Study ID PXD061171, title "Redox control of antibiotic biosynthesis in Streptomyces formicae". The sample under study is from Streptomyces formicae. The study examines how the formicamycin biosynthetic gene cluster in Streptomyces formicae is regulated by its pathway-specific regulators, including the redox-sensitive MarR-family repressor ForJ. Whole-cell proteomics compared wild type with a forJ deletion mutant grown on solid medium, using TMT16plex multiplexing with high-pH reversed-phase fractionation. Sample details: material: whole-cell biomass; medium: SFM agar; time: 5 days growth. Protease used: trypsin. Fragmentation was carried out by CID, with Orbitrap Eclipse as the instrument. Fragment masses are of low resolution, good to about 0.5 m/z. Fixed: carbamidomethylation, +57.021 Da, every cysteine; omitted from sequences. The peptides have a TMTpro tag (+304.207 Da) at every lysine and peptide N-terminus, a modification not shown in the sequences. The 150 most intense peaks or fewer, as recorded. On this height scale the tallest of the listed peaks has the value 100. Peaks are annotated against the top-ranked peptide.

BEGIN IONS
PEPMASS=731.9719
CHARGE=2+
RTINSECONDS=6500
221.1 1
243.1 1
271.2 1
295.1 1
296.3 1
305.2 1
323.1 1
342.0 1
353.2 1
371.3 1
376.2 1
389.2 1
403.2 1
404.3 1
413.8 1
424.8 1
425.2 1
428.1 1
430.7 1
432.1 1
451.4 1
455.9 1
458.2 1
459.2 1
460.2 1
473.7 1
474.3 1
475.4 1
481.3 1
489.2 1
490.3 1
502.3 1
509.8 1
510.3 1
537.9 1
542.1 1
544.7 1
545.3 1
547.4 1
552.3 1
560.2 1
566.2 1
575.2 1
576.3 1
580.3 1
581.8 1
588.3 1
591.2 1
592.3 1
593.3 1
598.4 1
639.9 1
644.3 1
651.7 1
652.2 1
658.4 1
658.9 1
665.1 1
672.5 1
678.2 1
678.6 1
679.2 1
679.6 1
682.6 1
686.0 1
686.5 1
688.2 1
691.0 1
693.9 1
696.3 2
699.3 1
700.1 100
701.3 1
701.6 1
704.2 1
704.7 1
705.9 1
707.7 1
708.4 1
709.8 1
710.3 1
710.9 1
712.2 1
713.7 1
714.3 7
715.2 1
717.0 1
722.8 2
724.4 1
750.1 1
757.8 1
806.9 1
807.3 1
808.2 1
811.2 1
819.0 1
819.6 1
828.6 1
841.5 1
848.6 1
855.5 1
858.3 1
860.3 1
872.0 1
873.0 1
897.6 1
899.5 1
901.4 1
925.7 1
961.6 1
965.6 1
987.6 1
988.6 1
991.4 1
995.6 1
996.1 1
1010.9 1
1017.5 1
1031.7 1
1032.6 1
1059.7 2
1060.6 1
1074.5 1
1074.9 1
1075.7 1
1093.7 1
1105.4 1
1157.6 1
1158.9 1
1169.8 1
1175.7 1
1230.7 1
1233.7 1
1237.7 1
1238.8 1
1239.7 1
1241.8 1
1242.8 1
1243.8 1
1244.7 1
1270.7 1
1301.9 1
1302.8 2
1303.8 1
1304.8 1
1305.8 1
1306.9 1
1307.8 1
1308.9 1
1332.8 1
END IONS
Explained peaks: none made
Peptide call: VAM[Oxidation]LLLLTLR
Reliability: 60%
Not ruled out: nothing close
Observed mass: 1461.929 Da